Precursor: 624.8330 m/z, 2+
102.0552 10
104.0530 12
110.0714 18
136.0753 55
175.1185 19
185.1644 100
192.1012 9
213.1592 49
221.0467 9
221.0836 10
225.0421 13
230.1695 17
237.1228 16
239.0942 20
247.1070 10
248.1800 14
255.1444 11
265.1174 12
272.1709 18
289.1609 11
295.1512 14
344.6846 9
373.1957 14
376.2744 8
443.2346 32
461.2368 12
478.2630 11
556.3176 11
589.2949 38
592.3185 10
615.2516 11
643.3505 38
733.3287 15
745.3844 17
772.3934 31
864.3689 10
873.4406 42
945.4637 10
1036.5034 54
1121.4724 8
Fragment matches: 102.0552 imm(E) | 136.0753 imm(Y) | 175.1185 y1 | 185.1644 a2 | 213.1592 b2 | 237.1228 YT-28 internal | 247.1070 YT-18 internal | 255.1444 y2-17 | 265.1174 YT internal | 272.1709 y2 | 443.2346 y4 | 556.3176 y5 | 643.3505 y6 | 772.3934 y7 | 873.4406 y8 | 1036.5034 y9
What it could be:
- LVYTESIGNPR (99%)
PTMs: none
Matched intensity: 61%
Bond coverage: 8 of 10

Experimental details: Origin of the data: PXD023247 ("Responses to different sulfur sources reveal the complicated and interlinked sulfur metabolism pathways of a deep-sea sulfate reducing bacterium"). The sample was prepared from Oceanidesulfovibrio marinus. Sample conditions: run type: fraction series; strain: CS1; material: cells. For digestion, trypsin was used. The measurements used Q Exactive Plus as the mass spectrometer and HCD for fragmentation.